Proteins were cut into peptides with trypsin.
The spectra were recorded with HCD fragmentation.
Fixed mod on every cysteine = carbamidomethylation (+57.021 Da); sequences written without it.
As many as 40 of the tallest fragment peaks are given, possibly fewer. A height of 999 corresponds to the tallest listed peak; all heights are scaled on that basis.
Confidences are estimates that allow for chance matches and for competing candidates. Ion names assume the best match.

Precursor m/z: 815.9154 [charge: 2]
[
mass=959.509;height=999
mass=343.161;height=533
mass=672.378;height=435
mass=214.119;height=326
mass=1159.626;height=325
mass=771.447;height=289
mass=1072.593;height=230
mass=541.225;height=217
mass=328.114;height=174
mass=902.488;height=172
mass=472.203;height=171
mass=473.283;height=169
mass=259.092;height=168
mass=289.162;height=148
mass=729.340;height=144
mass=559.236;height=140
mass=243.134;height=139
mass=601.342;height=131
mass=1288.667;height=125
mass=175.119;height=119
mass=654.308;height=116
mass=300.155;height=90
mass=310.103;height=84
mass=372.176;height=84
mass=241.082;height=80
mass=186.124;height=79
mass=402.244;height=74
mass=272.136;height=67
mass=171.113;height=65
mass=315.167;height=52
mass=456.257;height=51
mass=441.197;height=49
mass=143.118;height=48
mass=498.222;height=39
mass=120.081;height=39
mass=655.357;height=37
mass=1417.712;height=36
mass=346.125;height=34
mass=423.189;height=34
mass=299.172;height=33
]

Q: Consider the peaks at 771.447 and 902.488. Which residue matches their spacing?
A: The match is methionine (M): gap 131.041, residue mass 131.040.

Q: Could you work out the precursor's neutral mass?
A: The expression (m/z − 1.00728) × 2 evaluates to 1629.816 Da.

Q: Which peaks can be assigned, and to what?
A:
143.118,internal LG-CO
171.113,internal LG
175.119,y(1)
186.124,a(2)
214.119,b(2)
241.082,internal EE-H2O
243.134,internal LE
259.092,internal EE
272.136,y(2)-NH3
289.162,y(2)
299.172,internal VAQ
315.167,a(3)
328.114,internal EES-H2O
343.161,b(3)
346.125,internal EES
372.176,internal LEE
402.244,y(3)
456.257,y(4)-NH3
472.203,b(4)
473.283,y(4)
541.225,b(5)-H2O
559.236,b(5)
601.342,y(5)
654.308,b(6)-H2O
655.357,y(6)-NH3
672.378,y(6)
729.340,b(7)
771.447,y(7)
902.488,y(8)
959.509,y(9)
1072.593,y(10)
1159.626,y(11)
1288.667,y(12)
1417.712,y(13)

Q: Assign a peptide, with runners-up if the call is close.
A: [Carbamyl]-GLEESLGMVAQALNR
Confidence: 0.99

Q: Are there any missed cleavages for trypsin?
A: No missed sites.

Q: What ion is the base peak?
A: The annotation at m/z 959.509 is y(9), which stands for the last 9 residues (GMVAQALNR), charge 1+.

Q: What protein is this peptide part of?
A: Esterase OVCA2 (OVCA2, Q8WZ82), residues 94 to 108.

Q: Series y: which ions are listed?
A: y1, y2, y3, y4, y5, y6, y7, y8, y9, y10, y11, y12 and y13.